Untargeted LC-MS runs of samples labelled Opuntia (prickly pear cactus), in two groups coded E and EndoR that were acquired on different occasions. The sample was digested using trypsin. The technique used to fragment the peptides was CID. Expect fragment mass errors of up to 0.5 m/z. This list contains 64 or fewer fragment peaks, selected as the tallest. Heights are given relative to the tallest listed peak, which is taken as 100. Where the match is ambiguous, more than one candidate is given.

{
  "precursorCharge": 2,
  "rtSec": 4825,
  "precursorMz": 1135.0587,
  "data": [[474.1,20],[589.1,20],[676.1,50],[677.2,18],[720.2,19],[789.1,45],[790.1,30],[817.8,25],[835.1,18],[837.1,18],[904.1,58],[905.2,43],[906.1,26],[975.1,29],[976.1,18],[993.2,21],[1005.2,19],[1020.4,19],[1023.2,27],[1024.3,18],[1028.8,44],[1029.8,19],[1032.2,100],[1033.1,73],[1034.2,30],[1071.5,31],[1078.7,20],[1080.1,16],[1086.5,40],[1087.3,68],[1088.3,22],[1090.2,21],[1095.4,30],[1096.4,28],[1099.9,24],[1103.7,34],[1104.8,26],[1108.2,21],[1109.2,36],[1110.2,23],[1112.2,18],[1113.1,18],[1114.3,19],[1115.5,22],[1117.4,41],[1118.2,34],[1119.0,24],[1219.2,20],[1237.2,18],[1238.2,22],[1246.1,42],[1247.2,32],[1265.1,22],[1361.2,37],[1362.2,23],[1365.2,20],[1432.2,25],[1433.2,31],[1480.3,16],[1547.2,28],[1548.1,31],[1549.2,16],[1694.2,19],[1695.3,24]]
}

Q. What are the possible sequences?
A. LVGASFFDADLTGADLSDADLR
How sure: 99%

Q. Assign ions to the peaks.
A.
474.1,y_4
589.1,y_5
676.1,y_6
789.1,y_7
904.1,y_8
975.1,y_9
1032.2,y_10
1246.1,y_12
1361.2,y_13
1432.2,y_14
1547.2,y_15
1028.8,y_20²⁺
837.1,b_8
1023.2,b_10
1237.2,b_12
1365.2,b_14
1480.3,b_15
1005.2,b_10-H2O
1219.2,b_12-H2O
677.2,y_6 13C
905.2,y_8 13C
976.1,y_9 13C
1024.3,b_10 13C
1033.1,y_10 13C
1247.2,y_12 13C
1362.2,y_13 13C
1548.1,y_15 13C

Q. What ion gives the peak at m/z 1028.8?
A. The ion y_20²⁺ accounts for m/z 1028.8: the last 20 residues (GASFFDADLTGADLSDADLR), charge 2+.